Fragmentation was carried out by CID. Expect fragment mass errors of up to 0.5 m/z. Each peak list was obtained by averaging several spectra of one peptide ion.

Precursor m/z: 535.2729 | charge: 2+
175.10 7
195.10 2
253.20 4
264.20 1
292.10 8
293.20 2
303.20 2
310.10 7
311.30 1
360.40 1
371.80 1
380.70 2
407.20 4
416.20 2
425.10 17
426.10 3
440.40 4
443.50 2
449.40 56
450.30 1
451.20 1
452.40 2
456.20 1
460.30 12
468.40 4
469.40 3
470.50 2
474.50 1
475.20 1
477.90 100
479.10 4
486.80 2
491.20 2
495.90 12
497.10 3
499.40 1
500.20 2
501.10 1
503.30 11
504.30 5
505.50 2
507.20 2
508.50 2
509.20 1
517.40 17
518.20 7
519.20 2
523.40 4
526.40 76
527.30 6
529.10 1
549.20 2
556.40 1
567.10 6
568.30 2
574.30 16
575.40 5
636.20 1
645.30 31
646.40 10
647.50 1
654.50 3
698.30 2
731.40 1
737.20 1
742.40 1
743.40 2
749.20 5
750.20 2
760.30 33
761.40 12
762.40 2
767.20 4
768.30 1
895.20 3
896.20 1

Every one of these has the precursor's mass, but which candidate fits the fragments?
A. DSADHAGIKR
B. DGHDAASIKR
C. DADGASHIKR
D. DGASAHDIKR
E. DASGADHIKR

Candidate B.

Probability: 99%
Fragment assignments: 175.10 = y(1); 292.10 = b(3)-H2O; 303.20 = y(2); 310.10 = b(3); 407.20 = b(4)-H2O; 416.20 = y(3); 425.10 = b(4); 426.10 = b(4) iso1; 449.40 = y(8)++; 477.90 = y(9)++; 495.90 = b(5); 503.30 = y(4); 504.30 = y(4) iso1; 526.40 = prec-H2O++; 567.10 = b(6); 574.30 = y(5); 575.40 = y(5) iso1; 645.30 = y(6); 646.40 = y(6) iso1; 749.20 = b(8)-H2O; 750.20 = b(8)-H2O iso1; 760.30 = y(7); 761.40 = y(7) iso1; 767.20 = b(8); 768.30 = b(8) iso1; 895.20 = b(9); 896.20 = b(9) iso1